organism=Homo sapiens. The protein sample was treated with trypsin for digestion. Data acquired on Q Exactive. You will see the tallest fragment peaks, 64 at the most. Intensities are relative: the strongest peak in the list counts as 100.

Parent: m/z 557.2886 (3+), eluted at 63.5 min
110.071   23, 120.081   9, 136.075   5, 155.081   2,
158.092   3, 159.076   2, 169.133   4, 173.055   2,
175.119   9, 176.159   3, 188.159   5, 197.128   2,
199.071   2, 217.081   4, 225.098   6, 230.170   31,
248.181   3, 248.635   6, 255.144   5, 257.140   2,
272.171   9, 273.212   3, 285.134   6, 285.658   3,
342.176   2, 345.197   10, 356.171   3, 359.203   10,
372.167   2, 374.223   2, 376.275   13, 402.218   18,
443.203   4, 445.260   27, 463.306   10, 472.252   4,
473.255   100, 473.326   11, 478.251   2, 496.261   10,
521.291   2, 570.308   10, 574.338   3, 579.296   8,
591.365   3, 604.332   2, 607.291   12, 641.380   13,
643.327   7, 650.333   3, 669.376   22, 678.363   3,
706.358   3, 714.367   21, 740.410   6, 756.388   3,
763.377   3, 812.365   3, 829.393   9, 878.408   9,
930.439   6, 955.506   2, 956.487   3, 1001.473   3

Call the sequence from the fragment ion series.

The precursor has m/z 557.2886 and charge 3+, which gives a neutral mass of 1668.844 Da.

In the y series, reading runs from the C-terminus and begins at water plus a proton (19.018):
y1 175.119: +156.101 = R
y2 272.171: +97.052 = P
y3 359.203: +87.032 = S
y4 496.261: +137.058 = H
y5 643.327: +147.066 = F
y6 714.367: +71.040 = A
y7 829.393: +115.026 = a gap consistent with D
y8 930.439: +101.046 = T
y9 1001.473: +71.034 = A
What remains between the final y ion and the whole peptide (MH+)? 668.38 = a gap of unknown composition

b series, N-terminal residue first, counted from a proton (1.007):
b1 345.197: +344.190 = D with the terminal +229.16
b2 402.218: +57.021 = G
b3 473.255: +71.037 = A
b4 570.308: +97.053 = P
b5 669.376: +99.068 = V
b6 740.410: +71.034 = A
b8 956.487: +216.077 = possibly D + T, or E + S

These singly charged ions give only part of the sequence: [TMT6plex]-DGAPVAT[115.026]AFHSPR.

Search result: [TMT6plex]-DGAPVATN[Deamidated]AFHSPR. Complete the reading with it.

115.026: N[Deamidated], 115.027 by calculation
The peptide's calculated mass is 1668.842 Da.

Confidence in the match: 99%
Peak labels: immonium H 110.07, immonium F 120.08, y1-NH3 158.09, int. PV-CO 169.13, y1 175.12, int. PV 197.13, int. TN[Deamidated]-H2O 199.07, int. TN[Deamidated] 217.08, int. HS 225.10, cleaved tag 230.17, y4++ 248.64, y2-NH3 255.14, int. FH-CO 257.14, y2 272.17, int. FH 285.13, y3-NH3 342.18, b1 345.20, int. AFH 356.17, y3 359.20, int. FHS 372.17, a2 374.22, b2 402.22, int. AFHS 443.20, a3 445.26, b3 473.26, y4-H2O 478.25, y4 496.26, b4 570.31, a5 641.38, y5 643.33, b5 669.38, y6 714.37, b6 740.41, y7-NH3 812.37, y7 829.39, y8 930.44, b8 956.49, y9 1001.47